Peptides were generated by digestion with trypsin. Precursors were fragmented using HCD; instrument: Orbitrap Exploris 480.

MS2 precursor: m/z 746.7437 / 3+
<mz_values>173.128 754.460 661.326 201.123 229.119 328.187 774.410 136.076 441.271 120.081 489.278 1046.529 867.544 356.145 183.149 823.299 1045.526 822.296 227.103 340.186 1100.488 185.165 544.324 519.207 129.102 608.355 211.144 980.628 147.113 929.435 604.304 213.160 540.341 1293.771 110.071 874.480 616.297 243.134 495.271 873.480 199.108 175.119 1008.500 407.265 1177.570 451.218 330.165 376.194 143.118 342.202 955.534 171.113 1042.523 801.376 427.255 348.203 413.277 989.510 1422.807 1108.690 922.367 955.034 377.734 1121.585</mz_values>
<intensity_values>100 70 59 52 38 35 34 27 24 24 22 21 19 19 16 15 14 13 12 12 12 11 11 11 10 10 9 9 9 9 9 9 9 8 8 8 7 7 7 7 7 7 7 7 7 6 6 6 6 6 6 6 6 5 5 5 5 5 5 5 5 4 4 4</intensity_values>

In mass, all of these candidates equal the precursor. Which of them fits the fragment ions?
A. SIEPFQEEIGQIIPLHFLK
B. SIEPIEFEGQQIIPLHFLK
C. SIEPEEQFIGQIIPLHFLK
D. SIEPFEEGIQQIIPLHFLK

Selected: B, SIEPIEFEGQQIIPLHFLK. For the b and y ions, the match counts are 11 for A, 13 for B, 11 for C and 11 for D.

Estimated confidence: 99%
Peak labels: H immonium (110.071); F immonium (120.081); y1-H2O (129.102); y1 (147.113); a2 (173.128); b2 (201.123); b3 (330.165); int IEP (340.186); int PLH (348.203); y6++ (377.734); y3 (407.265); int PLHF (495.271); y4 (544.324); int PLHFL (608.355); int PIEFE (616.297); y6 (754.460); y7 (867.544); y16++ (955.034); y16++ iso1 (955.534); y8 (980.628); y9 (1108.690); y11 (1293.771); y12 (1422.807)